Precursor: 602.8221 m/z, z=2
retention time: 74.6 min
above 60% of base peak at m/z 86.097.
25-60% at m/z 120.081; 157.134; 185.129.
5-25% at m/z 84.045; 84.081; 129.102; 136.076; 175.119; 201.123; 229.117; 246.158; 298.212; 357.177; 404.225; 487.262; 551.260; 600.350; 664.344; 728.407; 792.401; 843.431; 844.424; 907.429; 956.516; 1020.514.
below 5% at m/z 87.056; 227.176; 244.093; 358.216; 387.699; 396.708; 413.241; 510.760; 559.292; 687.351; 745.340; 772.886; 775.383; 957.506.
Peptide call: ALLDQLM(ox)GTAR
Match confidence: 0.99
Chemical formula: C50H89N15O17S
Precursor mass error: +1.2 ppm
Bonds covered: 8 of 10
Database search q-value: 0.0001
Protein's organism: Mus musculus
Assigned peaks:
mz,ion
84.05,immonium Q-NH3
86.10,immonium L/I
157.13,a2
175.12,y1
185.13,b2
201.12,internal LD-CO
227.18,internal LL
229.12,internal LD
244.09,internal DQ
246.16,y2
298.21,b3
357.18,internal LDQ
387.70,y7-H2O²⁺
396.71,y7²⁺
404.23,y4
413.24,b4
487.26,y5-CH4SO
510.76,y9²⁺
551.26,y5
600.35,y6-CH4SO
664.34,y6
728.41,y7-CH4SO
775.38,y7-NH3
792.40,y7
843.43,y8-CH4SO
907.43,y8
956.52,y9-CH4SO
1020.51,y9

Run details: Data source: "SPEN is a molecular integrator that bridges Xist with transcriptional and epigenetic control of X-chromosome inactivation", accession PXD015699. The analysed material came from Mus musculus. Conditions of this sample: material: nuclear extract; extract: GFP-trap immunoprecipitate. Digestion was done with trypsin. The peptide ions were fragmented by HCD; the mass spectrometer was Q Exactive HF-X.